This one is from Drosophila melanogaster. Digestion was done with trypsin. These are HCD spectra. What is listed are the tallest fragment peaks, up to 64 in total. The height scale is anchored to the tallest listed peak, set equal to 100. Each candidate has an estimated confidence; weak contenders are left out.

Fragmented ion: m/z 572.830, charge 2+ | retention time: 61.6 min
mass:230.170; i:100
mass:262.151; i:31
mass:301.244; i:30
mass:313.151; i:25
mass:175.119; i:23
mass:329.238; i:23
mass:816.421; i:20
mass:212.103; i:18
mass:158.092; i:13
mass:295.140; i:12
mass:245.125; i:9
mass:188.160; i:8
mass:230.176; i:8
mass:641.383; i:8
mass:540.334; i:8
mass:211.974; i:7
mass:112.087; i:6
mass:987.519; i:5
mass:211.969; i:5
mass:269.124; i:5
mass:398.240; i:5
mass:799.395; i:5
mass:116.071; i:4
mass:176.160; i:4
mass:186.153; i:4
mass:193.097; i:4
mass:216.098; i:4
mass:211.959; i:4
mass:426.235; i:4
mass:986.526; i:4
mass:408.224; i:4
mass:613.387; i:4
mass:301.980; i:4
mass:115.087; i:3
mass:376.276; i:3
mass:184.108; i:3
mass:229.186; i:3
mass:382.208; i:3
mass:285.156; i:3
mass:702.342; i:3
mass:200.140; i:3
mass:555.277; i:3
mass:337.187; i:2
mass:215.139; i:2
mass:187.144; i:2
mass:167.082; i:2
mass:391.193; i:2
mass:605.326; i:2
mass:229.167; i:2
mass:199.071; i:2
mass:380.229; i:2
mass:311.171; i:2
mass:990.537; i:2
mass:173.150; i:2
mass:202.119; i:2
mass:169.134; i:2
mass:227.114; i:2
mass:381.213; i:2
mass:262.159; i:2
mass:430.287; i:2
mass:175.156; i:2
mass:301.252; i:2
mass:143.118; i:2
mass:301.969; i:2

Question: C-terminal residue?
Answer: That is arginine (R).

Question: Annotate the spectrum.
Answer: y1 at 175.119, y2 at 262.151, y3 at 391.193, y5 at 605.326, y7 at 816.421, b1 at 329.238, b3 at 540.334, b4 at 641.383, y1-NH3 at 158.092, y2-NH3 at 245.125, y6-NH3 at 702.342, y7-NH3 at 799.395, a1 at 301.244, a4 at 613.387, int(PNT-H2O) at 295.140, int(PNT) at 313.151, int(PNTL) at 426.235, int(PNTLE) at 555.277, immonium R-NH3 at 112.087, whole tag at 230.170

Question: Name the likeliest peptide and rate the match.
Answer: (+229.16)-VPNTLESR
Assignment confidence: 99%

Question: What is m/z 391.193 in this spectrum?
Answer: The signal at m/z 391.193 is annotated y3: the last 3 residues (ESR), charge 1+.